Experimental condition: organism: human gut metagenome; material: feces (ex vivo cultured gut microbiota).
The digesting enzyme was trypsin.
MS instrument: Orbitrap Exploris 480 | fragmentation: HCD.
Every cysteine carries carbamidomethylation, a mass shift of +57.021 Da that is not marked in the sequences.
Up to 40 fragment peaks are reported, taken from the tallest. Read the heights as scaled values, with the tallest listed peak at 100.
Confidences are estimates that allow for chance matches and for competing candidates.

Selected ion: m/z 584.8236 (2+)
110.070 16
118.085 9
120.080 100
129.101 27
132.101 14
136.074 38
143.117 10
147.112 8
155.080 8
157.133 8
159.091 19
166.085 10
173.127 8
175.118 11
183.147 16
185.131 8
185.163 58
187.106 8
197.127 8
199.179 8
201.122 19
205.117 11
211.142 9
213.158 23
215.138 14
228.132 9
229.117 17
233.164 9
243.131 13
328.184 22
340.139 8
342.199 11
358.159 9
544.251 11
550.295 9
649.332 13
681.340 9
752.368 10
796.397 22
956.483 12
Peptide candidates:
#1 VLDLIAHMASV (prob. 99%)
Modified residues: none | Monoisotopic mass: 1167.6322 Da | Error: +0.4 ppm | Matched intensity: 29% | Neutral mass: 1167.633 Da | Stretches of unproven order: V1-L2, L4-A6, H7-A9
What each peak is: 110.07 is immonium H; 118.09 is y(1); 185.16 is a(2); 187.11 is y(2)-H2O; 205.12 is y(2); 213.16 is b(2); 328.18 is b(3); 340.14 is int. AHM; 342.20 is int. LDL; 544.25 is y(5); 956.48 is y(9)